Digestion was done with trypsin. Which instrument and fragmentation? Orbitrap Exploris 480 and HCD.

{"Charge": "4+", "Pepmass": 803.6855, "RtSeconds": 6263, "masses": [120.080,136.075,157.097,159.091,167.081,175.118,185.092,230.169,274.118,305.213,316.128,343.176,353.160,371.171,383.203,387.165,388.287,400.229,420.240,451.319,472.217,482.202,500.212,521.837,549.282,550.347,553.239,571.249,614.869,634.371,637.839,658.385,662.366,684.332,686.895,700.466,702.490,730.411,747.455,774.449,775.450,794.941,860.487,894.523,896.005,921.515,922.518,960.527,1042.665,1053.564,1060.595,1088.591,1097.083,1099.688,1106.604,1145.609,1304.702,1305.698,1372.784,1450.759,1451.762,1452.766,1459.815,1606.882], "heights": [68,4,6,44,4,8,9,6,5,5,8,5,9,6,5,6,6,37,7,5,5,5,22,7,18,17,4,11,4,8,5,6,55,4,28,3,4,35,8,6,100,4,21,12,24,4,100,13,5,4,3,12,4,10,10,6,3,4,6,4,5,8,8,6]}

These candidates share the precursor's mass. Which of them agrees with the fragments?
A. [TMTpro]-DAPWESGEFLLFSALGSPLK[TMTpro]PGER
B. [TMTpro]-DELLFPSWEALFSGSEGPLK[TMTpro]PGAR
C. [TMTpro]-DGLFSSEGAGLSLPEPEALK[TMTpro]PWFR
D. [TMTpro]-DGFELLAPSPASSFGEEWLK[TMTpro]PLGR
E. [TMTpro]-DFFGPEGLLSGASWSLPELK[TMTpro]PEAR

[TMTpro]-DELLFPSWEALFSGSEGPLK[TMTpro]PGAR, option B.

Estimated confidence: very high, 99%
Explained peaks: 175.118 (y1), 400.229 (y4), 1042.665 (y7), 521.837 (y7++), 1099.688 (y8), 550.347 (y8++), 614.869 (y9++), 658.385 (y10++), 1372.784 (y11), 686.895 (y11++), 1459.815 (y12), 730.411 (y12++), 1606.882 (y13), 860.487 (y14++), 896.005 (y15++), 960.527 (y16++), 1053.564 (y17++), 1097.083 (y18++), 1145.609 (y19++), 420.240 (b1), 549.282 (b2), 662.366 (b3), 775.450 (b4), 922.518 (b5), 1106.604 (b7), 383.203 (y4-NH3), 794.941 (y13-H2O++), 1088.591 (b7-H2O), 634.371 (a3), 747.455 (a4), 894.523 (a5), 157.097 (int(PS-CO)), 167.081 (int(PS-H2O)), 185.092 (int(PS)), 274.118 (int(SW)), 316.128 (int(WE)), 353.160 (int(PSW-H2O)), 371.171 (int(PSW)), 387.165 (int(WEA)), 500.212 (int(PSWE)), 571.249 (int(PSWEA)), 684.332 (int(PSWEAL)), 700.466 (int(GPLK[TMTpro])), 120.080 (immonium F), 159.091 (immonium W), 305.213 (cleaved tag)